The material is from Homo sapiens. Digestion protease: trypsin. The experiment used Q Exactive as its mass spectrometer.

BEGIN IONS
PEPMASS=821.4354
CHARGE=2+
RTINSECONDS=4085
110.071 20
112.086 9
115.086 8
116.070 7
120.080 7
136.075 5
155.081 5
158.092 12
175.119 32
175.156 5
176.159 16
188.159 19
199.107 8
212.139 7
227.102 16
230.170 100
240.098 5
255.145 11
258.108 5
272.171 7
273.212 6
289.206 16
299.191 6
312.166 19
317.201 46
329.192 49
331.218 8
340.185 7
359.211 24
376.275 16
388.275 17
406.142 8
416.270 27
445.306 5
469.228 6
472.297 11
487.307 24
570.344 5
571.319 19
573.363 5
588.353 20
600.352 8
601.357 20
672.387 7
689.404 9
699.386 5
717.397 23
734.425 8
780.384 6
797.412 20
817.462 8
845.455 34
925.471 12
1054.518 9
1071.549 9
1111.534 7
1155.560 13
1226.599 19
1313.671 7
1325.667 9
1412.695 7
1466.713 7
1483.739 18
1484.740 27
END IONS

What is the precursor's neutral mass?
Mass (neutral) 1640.856 Da, computed as (m/z − 1.00728) × 2.

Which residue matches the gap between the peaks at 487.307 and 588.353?
A difference of 101.046 is observed; it matches threonine (T), residue mass 101.048.

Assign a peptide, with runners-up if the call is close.
(+229.16)-SVATEQPELEGPR [secure, 99%]

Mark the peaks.
175.119 y1 +R, 272.171 y2 +P, 329.192 y3 +G, 571.319 y5 +LE, 797.412 y7 +PE, 925.471 y8 +Q, 1054.518 y9 +E, 1155.560 y10 +T, 1226.599 y11 +A, 1325.667 y12 +V, 317.201 b1 +(+229.16)-S, 416.270 b2 +V, 487.307 b3 +A, 588.353 b4 +T, 717.397 b5 +E, 845.455 b6 +Q, 1071.549 b8 +PE, 1313.671 b10 +LE, 158.092 y1-NH3, 255.145 y2-NH3, 312.166 y3-NH3, 780.384 y7-NH3, 570.344 b4-H2O, 699.386 b5-H2O, 289.206 a1, 388.275 a2, 689.404 a5, 817.462 a6, 155.081 int GP, 199.107 int PE-CO, 227.102 int PE, 240.098 int EQ-H2O, 258.108 int EQ, 340.185 int PEL, 469.228 int PELE, 112.086 imm. R-NH3, 230.170 intact tag

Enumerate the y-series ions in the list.
y1, y2, y3, y5, y7, y8, y9, y10, y11 and y12.